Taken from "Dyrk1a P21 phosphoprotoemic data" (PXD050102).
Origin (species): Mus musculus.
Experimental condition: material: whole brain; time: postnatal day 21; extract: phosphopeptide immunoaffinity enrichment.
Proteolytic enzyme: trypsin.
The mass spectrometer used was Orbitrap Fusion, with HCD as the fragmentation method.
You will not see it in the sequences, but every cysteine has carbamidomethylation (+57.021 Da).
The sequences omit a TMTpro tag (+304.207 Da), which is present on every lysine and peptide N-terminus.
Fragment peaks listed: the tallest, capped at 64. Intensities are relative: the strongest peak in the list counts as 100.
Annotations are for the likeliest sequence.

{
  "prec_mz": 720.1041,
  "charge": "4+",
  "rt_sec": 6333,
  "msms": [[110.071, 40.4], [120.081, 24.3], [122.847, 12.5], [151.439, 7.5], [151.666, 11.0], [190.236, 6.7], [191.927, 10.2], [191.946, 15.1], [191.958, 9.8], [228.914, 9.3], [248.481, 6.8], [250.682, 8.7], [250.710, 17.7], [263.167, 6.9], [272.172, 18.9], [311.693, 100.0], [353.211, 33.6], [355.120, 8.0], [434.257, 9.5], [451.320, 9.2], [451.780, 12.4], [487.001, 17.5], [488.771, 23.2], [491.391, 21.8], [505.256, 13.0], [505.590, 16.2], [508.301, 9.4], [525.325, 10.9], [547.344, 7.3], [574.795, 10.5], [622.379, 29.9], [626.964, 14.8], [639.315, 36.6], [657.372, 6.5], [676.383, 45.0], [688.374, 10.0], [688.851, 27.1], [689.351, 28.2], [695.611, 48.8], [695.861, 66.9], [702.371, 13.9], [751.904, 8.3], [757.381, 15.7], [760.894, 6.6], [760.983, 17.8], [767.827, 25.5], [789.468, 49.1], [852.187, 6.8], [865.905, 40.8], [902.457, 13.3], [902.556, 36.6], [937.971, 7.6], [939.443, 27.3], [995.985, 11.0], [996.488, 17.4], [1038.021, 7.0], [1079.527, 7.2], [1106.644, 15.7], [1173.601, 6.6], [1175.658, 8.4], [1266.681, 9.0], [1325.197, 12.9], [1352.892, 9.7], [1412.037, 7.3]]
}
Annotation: 272.172 -> y2 +PR, 525.325 -> y4 +PR, 263.167 -> y4²⁺, 622.379 -> y5 +P, 311.693 -> y5²⁺, 434.257 -> b1 +E, 547.344 -> b2 +L, 676.383 -> b3 +E, 789.468 -> b4 +L, 902.556 -> b5 +L, 1106.644 -> b7 +FG, 1266.681 -> b8 +C, 702.371 -> b9²⁺ +H, 751.904 -> b10²⁺ +V, 902.457 -> b13²⁺ +EGD, 937.971 -> b14²⁺ +A, 1038.021 -> b16²⁺ +AE, 508.301 -> y4-NH3, 353.211 -> y6-H3PO4²⁺, 488.771 -> y9-H3PO4²⁺, 574.795 -> y11-H3PO4²⁺, 639.315 -> y12-H3PO4²⁺, 688.851 -> y13-H3PO4²⁺, 757.381 -> y14-H3PO4²⁺, 865.905 -> y16-H3PO4²⁺, 939.443 -> y17-H3PO4²⁺, 995.985 -> y18-H3PO4²⁺, 1173.601 -> y21-H3PO4²⁺, 1079.527 -> b17-H3PO4²⁺, 695.611 -> parent-H3PO4⁴⁺, 355.120 -> internal GCH, 110.071 -> imm H, 120.081 -> imm F, 689.351 -> y13-H3PO4²⁺+i, 695.861 -> parent-H3PO4⁴⁺+i, 996.488 -> y18-H3PO4²⁺+i
Assignment: ELELLFGCHVEGDAAET(+79.97)PPRPR (99%)
Calculated monoisotopic mass: 2876.3853 Da; Mass error: +0.7 ppm; Bond coverage: 15 of 21; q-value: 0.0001; Species: Mus musculus; Precursor neutral mass: 2876.387 Da